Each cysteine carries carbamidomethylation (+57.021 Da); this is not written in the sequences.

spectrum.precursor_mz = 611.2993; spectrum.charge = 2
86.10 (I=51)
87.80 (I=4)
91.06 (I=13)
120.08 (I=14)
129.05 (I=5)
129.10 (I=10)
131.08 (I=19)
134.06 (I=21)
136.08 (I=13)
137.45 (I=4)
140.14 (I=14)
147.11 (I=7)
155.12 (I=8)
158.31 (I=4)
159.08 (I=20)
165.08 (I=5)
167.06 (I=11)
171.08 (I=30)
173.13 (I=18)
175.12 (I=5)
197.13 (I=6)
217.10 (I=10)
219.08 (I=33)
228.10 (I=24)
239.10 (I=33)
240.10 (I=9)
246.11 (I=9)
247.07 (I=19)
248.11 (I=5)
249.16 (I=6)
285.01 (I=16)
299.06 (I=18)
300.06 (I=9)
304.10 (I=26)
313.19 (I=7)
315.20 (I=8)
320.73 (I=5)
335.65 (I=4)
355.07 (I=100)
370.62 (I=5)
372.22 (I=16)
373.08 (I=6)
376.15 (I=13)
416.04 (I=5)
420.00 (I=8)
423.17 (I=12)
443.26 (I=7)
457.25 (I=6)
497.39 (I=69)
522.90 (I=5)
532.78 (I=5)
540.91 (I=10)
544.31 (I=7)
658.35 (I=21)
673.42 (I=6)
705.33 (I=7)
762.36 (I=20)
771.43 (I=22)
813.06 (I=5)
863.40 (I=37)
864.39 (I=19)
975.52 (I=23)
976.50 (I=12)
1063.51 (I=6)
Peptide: DMGFINTAGPAK, 99%
Formula: C53H84N14O17S | Calculated mass: 1220.5860 Da | Cleavages seen: 9 of 11 | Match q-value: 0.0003 | Source protein: Probable pectinesterase/pectinesterase inhibitor 46 (PME46, Q9FF78) | Residues: 349-360 | Neutral mass: 1220.584 Da | Residues the ladder does not order: D1-M2, P10-A11
Annotated peaks: 86.10 immonium L/I; 120.08 immonium F; 129.10 y1-H2O; 147.11 y1; 219.08 a2; 247.07 b2; 304.10 b3; 315.20 y3; 372.22 y4; 443.26 y5; 544.31 y6; 658.35 y7; 771.43 y8; 975.52 y10
Likely also present: SASITGGYFYR/2 at m/z 611.30, with 159.08 b2; 175.12 y1; 246.11 b3; 705.33 y5; 762.36 y6; 863.40 y7; 1063.51 y9

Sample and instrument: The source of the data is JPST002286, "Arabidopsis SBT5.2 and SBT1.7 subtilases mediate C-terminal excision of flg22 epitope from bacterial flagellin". Apoplastic fluid or o-chlorophenol-extracted culture medium proteins (or gel pieces) reduced with TCEP, alkylated, Lys-C/trypsin digested, C18 desalted; flagellin digests extracted without trypsin. Nano-LC C18, Q Exactive DDA, HCD top10. The sample: organism: Arabidopsis thaliana; strain: Columbia; material: native 2D gel piece of submerged culture medium; genotype: wild type; medium: B5 liquid medium with 1% sucrose; extract: in-gel Lys-C/trypsin digest. Digestion was done with trypsin. The spectra come from Q Exactive, and fragmentation was by HCD.